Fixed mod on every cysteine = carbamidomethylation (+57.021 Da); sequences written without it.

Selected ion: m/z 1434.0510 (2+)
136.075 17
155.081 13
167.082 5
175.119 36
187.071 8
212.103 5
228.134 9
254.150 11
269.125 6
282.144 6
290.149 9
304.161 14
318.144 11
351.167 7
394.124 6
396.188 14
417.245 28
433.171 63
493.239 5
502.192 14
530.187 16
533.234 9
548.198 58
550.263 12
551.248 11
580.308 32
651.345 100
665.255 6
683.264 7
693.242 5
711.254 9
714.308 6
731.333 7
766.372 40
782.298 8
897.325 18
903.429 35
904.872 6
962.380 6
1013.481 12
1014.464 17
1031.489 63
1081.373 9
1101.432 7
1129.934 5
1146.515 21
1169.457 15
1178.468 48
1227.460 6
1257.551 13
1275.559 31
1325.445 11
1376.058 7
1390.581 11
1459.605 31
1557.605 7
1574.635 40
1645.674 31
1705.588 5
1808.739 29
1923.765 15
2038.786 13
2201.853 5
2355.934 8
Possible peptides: {"EGINPGYDDYADS(ph)DEDQHDAYLER": "almost certain, 99%"}
Monoisotopic mass: 2866.0879 Da
Error: -0.2 ppm
Share of listed intensity explained: 84%
Bonds covered: 14 of 23
Ion assignments: 136.075 (imm Y), 155.081 (int. PG), 175.119 (y1), 187.071 (b2), 212.103 (int. NP), 228.134 (int. IN), 269.125 (int. NPG), 282.144 (b3-H2O), 304.161 (y2), 318.144 (int. PGY), 394.124 (int. YDD), 396.188 (b4-H2O), 417.245 (y3), 433.171 (int. PGYD), 493.239 (b5-H2O), 548.198 (int. PGYDD), 550.263 (b6-H2O), 551.248 (b6-NH3), 580.308 (y4), 651.345 (y5), 714.308 (b7-NH3), 731.333 (b7), 766.372 (y6), 903.429 (y7), 904.872 (y15-H3PO4++), 962.380 (y16-H3PO4++), 1013.481 (y8-H2O), 1014.464 (y8-NH3), 1031.489 (y8), 1101.432 (y18-H3PO4++), 1129.934 (y19-H3PO4++), 1146.515 (y9), 1178.468 (b11-NH3), 1227.460 (y20++), 1257.551 (y10-H2O), 1275.559 (y10), 1390.581 (y11), 1459.605 (y12-H3PO4), 1574.635 (y13-H3PO4), 1645.674 (y14-H3PO4), 1808.739 (y15-H3PO4), 1923.765 (y16-H3PO4), 2038.786 (y17-H3PO4), 2201.853 (y18-H3PO4), 2355.934 (y20-H3PO4)

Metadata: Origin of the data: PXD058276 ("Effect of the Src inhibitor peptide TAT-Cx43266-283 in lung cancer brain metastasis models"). The sample was taken from Mus musculus. Sample conditions: extract: phosphopeptides (titanium dioxide enrichment). Proteins were proteolysed with trypsin. Data acquired on Q Exactive.